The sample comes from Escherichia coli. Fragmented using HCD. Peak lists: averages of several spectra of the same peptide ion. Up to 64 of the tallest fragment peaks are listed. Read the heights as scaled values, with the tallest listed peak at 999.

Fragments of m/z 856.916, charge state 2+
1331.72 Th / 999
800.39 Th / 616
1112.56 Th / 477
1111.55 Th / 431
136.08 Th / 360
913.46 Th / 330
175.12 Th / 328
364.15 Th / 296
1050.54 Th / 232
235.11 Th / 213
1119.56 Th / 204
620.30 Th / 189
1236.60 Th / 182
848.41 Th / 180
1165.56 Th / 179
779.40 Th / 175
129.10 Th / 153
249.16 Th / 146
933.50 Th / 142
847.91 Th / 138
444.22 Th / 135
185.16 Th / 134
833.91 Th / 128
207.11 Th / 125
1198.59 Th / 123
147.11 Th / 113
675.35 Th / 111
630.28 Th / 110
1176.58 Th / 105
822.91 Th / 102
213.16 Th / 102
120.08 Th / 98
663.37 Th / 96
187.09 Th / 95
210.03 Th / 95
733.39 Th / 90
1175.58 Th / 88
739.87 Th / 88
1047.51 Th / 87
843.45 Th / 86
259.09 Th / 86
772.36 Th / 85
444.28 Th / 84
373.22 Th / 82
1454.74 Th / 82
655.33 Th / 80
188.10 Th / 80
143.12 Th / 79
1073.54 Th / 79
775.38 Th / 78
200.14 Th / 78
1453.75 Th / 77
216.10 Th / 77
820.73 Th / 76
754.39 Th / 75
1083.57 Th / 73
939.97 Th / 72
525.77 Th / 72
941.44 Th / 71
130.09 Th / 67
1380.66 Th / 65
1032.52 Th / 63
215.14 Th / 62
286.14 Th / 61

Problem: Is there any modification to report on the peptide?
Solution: Yes. What should be reported: formylation on S11.

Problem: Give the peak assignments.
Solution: 175.12: y1; 444.22: y4; 630.28: y6; 1050.54: y10; 525.77: y10 2+; 1165.56: y11; 1236.60: y12; 675.35: y13 2+; 739.87: y14 2+; 775.38: y15 2+; 235.11: b2; 364.15: b3; 913.46: b8; 1083.57: b10; 1198.59: b11; 1032.52: y10-H2O; 207.11: a2; 847.91: prec-H2O 2+; 848.41: prec-NH3 2+; 286.14: int GLS(fo); 136.08: immonium Y

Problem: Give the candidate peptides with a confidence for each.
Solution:
- YAEIADHLGLS(fo)APGDR (confidence 0.99)

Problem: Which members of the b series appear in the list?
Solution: b2, b3, b8, b10 and b11.

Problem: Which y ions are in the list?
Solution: y1, y4, y6, y10, y11, y12, y13, y14 and y15.